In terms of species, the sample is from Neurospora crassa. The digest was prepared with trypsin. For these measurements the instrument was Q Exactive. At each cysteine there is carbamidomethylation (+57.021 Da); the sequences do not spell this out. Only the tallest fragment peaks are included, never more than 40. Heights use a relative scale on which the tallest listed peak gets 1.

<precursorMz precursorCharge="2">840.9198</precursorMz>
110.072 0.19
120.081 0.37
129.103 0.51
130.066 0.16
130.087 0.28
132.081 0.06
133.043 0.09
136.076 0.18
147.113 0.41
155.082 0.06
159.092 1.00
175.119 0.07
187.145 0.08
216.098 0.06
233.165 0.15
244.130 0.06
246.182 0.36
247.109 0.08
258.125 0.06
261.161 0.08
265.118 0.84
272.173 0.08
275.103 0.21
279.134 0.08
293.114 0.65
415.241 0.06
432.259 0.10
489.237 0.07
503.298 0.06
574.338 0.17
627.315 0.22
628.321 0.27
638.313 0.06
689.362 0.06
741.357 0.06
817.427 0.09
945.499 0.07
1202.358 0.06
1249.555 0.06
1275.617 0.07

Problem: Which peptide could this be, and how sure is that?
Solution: EYITNDKQDAAWVK
Probability: 99%

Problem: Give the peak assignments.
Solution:
mz,ion
147.113,y1
246.182,y2
432.259,y3
503.298,y4
574.338,y5
689.362,y6
817.427,y7
945.499,y8
1275.617,y11
638.313,y11(2+)
293.114,b2
1249.555,b11
129.103,y1-H2O
130.087,y1-NH3
415.241,y3-NH3
275.103,b2-H2O
489.237,b4-H2O
265.118,a2
216.098,internal-TN
244.130,internal-DK
258.125,internal-AW
136.076,Y immonium
159.092,W immonium

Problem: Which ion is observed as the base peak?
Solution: m/z 159.092 corresponds to W immonium, i.e. the immonium ion of tryptophan.

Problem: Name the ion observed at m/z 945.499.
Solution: m/z 945.499 represents y8, namely the last 8 residues (KQDAAWVK), charge 1+.

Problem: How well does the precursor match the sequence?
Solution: Calculated m/z 840.9150 implies an error of +5.7 ppm.